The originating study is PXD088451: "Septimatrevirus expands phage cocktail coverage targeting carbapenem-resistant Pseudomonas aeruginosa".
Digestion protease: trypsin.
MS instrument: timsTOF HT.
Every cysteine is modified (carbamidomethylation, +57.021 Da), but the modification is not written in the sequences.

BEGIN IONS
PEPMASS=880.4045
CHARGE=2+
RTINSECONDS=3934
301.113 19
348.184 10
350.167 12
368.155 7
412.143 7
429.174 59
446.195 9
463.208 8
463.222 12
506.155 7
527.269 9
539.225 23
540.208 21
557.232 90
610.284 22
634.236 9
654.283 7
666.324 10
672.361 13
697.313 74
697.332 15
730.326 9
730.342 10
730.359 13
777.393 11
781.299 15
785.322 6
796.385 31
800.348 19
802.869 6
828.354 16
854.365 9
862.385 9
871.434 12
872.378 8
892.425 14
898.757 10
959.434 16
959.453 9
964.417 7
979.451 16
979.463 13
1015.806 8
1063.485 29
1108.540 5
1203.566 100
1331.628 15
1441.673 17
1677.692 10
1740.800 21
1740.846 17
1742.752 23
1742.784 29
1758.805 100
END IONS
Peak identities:
* 348.184 = y4
* 463.222 = y5 +D
* 610.284 = y6 +F
* 697.313 = y7 +S
* 796.385 = y8 +V
* 959.453 = y9 +Y
* 1203.566 = y11 +PF
* 1331.628 = y12 +Q
* 666.324 = y12++
* 730.342 = y13++ +Q
* 301.113 = b3 +DGQ
* 429.174 = b4 +Q
* 557.232 = b5 +Q
* 654.283 = b6 +P
* 964.417 = b8 +FY
* 1063.485 = b9 +V
* 446.195 = y5-NH3
* 1441.673 = y13-H2O
* 412.143 = b4-NH3
* 539.225 = b5-H2O
* 540.208 = b5-NH3
Matches:
* DGQQQPFYVSFDGSGK | confident, 99%
Elemental formula: C78H110N20O27
Calculated monoisotopic mass: 1758.7849 Da
Precursor error: +5.4 ppm
Intensity explained: 54%
Cleavages seen: 10 of 15
Precursor neutral mass: 1758.794 Da